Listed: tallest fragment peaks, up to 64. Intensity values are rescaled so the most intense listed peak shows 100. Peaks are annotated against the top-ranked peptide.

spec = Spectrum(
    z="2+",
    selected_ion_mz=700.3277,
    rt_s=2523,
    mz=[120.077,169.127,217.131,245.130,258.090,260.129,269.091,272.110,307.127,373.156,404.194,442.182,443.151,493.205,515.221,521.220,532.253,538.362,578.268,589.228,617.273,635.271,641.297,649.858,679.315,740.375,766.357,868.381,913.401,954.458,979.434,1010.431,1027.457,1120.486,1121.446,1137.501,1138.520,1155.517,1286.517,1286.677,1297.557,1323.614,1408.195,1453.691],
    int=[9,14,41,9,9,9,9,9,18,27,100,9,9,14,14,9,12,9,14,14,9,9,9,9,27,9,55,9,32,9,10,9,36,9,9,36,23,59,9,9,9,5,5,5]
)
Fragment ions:
y3+ +PC[Carbamidomethyl]K	404.194
y4+ +Q	532.253
y5+ +F	679.315
y6+ +S	766.357
y7+ +F	913.401
y8+ +N	1027.457
y9+ +Q	1155.517
y9++	578.268
b2+ +IM	245.130
b7+	868.381
y4-NH3+	515.221
y8-NH3+	1010.431
y9-H2O+	1137.501
y9-NH3+	1138.520
y10-NH3++	635.271
b5-NH3+	617.273
b8-NH3+	979.434
a2+	217.131
int. PC[Carbamidomethyl]	258.090
int. MQNF	521.220
F immonium	120.077
Suggested sequence: IMQNFSFQPC[Carbamidomethyl]K (confidence 99%)
Modified residues: carbamidomethylation on C10
Precursor error: -1.1 ppm
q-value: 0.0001
Observed mass: 1398.641 Da
Residues the ladder does not order: I1-M2, P9-K11

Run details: Digestion enzyme: trypsin.